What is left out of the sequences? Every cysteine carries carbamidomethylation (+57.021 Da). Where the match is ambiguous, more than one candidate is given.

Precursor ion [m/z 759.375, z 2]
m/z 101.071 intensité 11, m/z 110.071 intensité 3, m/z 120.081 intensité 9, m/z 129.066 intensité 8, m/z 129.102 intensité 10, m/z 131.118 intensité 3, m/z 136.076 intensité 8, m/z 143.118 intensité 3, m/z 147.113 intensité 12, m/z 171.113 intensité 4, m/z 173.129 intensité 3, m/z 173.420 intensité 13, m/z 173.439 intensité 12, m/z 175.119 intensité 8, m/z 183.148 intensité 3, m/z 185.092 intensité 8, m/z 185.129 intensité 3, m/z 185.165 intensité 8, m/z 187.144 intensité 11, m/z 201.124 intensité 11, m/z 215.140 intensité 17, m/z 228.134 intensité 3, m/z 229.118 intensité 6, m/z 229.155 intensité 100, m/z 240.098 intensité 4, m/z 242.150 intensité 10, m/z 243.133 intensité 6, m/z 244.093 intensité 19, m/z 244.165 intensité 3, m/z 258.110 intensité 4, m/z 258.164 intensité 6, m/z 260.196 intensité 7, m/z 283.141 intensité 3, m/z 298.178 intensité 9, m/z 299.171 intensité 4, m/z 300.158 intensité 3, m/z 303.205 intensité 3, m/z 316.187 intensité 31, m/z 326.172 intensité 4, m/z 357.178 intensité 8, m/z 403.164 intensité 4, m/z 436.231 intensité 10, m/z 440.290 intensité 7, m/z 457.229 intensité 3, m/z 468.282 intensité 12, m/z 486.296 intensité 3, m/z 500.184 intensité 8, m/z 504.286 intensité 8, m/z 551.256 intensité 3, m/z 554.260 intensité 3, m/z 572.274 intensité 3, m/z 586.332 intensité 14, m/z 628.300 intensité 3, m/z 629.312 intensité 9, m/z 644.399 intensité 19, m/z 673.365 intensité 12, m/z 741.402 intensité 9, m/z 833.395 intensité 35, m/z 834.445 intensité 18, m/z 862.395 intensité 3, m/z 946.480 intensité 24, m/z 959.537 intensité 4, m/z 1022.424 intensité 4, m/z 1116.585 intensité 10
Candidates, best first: {"GADASGLLCSPSQVR": "confident"}
Modifications: only the fixed ones
Molecular formula: C61H104N20O23S
Theoretical neutral mass: 1516.7304 Da
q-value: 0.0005
Termini: one end was not made by the enzyme
Residues whose order the peaks leave open: G1-A2, A4-S5, G6-L7, P11-V14
Fragment matches: 175.119: y1 | 586.332: y5 | 673.365: y6 | 833.395: y7 | 946.480: y8 | 1116.585: y10 | 129.066: b2 | 244.093: b3 | 572.274: b7 | 629.312: y12-NH3++ | 554.260: b7-H2O | 101.071: a2 | 258.110: ADA internal

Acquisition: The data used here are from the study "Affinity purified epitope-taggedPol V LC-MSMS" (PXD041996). Sample species: Arabidopsis thaliana. RNA polymerase V was affinity purified from an Arabidopsis thaliana T87 cell line stably expressing FLAG-tagged NRPE1 and analysed by LC-MS/MS to confirm its subunit composition, supporting a cryo-EM structure of the Pol V elongation complex bound to KTF1. A single run was acquired. The digest was prepared with trypsin. Precursors were fragmented using HCD; instrument: Q Exactive.